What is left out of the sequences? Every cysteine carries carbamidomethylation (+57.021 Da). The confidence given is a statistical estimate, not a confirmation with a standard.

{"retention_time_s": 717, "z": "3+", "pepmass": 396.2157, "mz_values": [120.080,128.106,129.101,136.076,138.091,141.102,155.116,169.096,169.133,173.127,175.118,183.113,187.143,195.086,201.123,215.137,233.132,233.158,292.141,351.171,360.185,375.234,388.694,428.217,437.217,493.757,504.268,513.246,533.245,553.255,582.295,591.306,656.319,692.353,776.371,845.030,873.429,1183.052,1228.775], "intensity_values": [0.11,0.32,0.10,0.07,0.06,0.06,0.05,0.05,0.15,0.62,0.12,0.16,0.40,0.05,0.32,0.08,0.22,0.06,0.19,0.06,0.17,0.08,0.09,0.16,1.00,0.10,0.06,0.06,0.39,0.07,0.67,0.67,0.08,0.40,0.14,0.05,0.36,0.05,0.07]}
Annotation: 437.217 y9++, 582.295 y6+, 173.127 a2+, 187.143 int(TL-CO), 873.429 y9+, 201.123 b2+, 292.141 int(PGH), 360.185 y7++, 183.113 b2-H2O+, 428.217 y4+, 776.371 y8+, 129.101 y1-H2O+, 493.757 y10++, 388.694 y8++, 215.137 int(TL), 351.171 y7-H2O++, 195.086 int(GH)
Candidates, best first:
* VTLPGHPGHGSK (0.99)
Molecular formula: C52H83N17O15
Calculated monoisotopic mass: 1185.6255 Da
Cleavages seen: 6 of 11
Source protein: N-acyl-aliphatic-L-amino acid amidohydrolase (C06A6.4, Q5WRS4)
Protein's organism: Caenorhabditis elegans
Measured neutral mass: 1185.625 Da

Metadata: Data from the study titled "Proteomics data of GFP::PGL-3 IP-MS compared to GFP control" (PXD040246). The sample is from Caenorhabditis elegans. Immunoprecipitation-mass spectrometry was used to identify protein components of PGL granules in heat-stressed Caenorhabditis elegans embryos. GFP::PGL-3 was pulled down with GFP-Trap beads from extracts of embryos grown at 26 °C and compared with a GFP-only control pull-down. enzyme=trypsin. Instrument: Orbitrap Exploris 480, HCD.